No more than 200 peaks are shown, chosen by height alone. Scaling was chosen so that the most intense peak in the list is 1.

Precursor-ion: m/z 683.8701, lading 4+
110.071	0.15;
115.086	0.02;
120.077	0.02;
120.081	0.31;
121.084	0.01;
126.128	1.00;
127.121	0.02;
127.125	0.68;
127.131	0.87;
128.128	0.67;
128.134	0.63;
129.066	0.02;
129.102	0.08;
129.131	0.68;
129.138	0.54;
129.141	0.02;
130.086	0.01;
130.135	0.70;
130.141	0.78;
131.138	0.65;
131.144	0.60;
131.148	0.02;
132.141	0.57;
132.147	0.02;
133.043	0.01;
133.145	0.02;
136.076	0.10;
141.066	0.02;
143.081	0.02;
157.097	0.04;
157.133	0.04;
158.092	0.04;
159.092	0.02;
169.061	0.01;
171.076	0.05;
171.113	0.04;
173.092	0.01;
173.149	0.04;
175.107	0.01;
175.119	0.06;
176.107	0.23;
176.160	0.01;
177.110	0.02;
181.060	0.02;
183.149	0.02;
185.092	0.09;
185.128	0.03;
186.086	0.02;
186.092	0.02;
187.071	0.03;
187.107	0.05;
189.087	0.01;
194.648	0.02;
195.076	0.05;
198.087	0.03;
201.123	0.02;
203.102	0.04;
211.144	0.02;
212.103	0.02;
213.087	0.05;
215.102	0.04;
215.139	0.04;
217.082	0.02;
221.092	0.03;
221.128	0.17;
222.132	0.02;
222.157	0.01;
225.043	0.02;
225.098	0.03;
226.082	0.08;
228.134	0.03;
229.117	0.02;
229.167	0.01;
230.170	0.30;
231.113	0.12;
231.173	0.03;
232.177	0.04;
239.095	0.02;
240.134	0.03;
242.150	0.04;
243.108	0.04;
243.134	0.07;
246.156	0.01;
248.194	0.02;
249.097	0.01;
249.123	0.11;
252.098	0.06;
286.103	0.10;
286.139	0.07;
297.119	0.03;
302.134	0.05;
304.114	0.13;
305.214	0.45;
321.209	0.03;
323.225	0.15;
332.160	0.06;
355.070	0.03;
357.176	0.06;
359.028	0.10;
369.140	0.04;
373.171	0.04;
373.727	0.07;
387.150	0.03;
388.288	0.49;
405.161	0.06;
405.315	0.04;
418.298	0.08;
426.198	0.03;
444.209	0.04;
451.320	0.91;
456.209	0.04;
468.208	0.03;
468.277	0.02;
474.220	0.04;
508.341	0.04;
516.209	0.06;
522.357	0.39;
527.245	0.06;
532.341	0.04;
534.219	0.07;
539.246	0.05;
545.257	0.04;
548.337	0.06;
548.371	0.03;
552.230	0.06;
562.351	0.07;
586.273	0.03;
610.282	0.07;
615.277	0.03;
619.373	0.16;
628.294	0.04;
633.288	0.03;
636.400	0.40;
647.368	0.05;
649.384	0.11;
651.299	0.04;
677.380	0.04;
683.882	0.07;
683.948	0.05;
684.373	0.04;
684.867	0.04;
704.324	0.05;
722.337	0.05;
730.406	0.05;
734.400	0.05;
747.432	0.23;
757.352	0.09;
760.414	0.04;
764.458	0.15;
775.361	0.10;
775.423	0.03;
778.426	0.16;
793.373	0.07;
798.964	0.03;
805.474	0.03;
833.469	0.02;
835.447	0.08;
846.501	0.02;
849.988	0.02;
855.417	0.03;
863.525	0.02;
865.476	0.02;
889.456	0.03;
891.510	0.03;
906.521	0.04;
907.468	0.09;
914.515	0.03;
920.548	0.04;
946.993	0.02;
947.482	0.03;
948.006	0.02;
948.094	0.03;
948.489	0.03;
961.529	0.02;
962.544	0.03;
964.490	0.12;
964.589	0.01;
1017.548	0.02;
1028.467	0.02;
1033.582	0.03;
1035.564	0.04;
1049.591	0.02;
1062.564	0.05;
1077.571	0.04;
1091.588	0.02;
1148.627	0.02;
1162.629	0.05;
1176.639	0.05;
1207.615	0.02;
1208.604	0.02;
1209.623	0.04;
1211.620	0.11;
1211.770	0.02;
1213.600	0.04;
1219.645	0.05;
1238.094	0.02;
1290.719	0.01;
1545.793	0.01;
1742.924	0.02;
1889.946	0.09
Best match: FTTSDVAAIETDK(tmtpro)EGVQNAK(tmtpro)
Match probability: 99%
Modified residues: a TMTpro tag on K13 and a TMTpro tag on K20
Formula: C106[13C]14H196N26[15N]4O41
Precursor error: -0.5 ppm
Protein's organism: Mus musculus
Observed mass: 2731.451 Da
Explained peaks: 451.320 is y1+; 522.357 is y2+; 636.400 is y3+; 764.458 is y4+; 863.525 is y5+; 920.548 is y6+; 1049.591 is y7+; 798.964 is y9++; 647.368 is y12+++; 1148.627 is y16++; 249.123 is b2+; 552.230 is b5+; 651.299 is b6+; 722.337 is b7+; 793.373 is b8+; 619.373 is y3-NH3+; 747.432 is y4-NH3+; 846.501 is y5-NH3+; 231.113 is b2-H2O+; 332.160 is b3-H2O+; 534.219 is b5-H2O+; 633.288 is b6-H2O+; 704.324 is b7-H2O+; 775.361 is b8-H2O+; 221.128 is a2+; 242.150 is internal VAA; 286.103 is internal TSD-H2O; 286.139 is internal DVA; 302.134 is internal SDV; 304.114 is internal TSD; 357.176 is internal DVAA; 373.171 is internal SDVA; 405.161 is internal TTSD; 649.384 is internal TDK(tmtpro); 677.380 is internal DK(tmtpro)E; 734.400 is internal DK(tmtpro)EG; 778.426 is internal ETDK(tmtpro); 120.081 is immonium F; 305.214 is whole tag; 126.128 is reporter ion; 127.121 is reporter ion; 127.125 is reporter ion; 127.131 is reporter ion; 128.128 is reporter ion; 128.134 is reporter ion; 129.131 is reporter ion; 129.138 is reporter ion; 129.141 is reporter ion; 130.135 is reporter ion; 130.141 is reporter ion; 131.138 is reporter ion; 131.144 is reporter ion; 131.148 is reporter ion; 132.141 is reporter ion; 132.147 is reporter ion; 133.145 is reporter ion; 121.084 is immonium F M+1; 222.132 is a2+ M+1

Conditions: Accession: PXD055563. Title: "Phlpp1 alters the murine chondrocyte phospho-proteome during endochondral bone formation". The analysed material came from Mus musculus. Peptides were produced with trypsin as the protease. Analysis was carried out on Orbitrap Fusion Lumos.